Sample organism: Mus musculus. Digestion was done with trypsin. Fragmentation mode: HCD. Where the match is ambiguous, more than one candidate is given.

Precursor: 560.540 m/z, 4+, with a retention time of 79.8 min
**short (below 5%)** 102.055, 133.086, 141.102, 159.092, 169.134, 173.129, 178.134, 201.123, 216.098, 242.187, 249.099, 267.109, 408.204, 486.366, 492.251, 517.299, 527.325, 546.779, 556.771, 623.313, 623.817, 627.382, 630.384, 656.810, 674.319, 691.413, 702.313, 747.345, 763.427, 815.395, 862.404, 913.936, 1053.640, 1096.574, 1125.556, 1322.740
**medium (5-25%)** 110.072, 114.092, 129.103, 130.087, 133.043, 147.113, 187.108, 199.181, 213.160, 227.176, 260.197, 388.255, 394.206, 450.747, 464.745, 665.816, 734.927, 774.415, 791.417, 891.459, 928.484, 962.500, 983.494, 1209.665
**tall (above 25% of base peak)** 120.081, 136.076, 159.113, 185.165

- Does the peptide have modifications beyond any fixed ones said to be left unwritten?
  Yes - carbamidomethylation on C14.

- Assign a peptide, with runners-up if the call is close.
  SVLIMGRGYHYATC[+57.0215]LEGALK [0.99]

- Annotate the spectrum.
  102.06 Imm-E | 110.07 Imm-H | 129.10 y1-H2O | 130.09 y1-NH3 | 133.04 Imm-C(cam) | 136.08 Imm-Y | 147.11 y1 | 159.11 a2 | 185.17 int. VL-CO | 187.11 b2 | 199.18 int. LI-CO | 213.16 int. VL | 227.18 int. LI | 242.19 y2-H2O | 260.20 y2 | 388.26 y4 | 517.30 y5 | 630.38 y6 | 891.46 y8 | 913.94 y16++ | 962.50 y9 | 1096.57 b10-H2O | 1125.56 y10

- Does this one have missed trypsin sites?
  1 missed: after R7.

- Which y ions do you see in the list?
  y1, y2, y4, y5, y6, y8, y9, y10 and y16.

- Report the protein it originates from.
  Glutamine--fructose-6-phosphate aminotransferase [isomerizing] 1 (Gfpt1, P47856), residues 555 to 574.

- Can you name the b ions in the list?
  b2.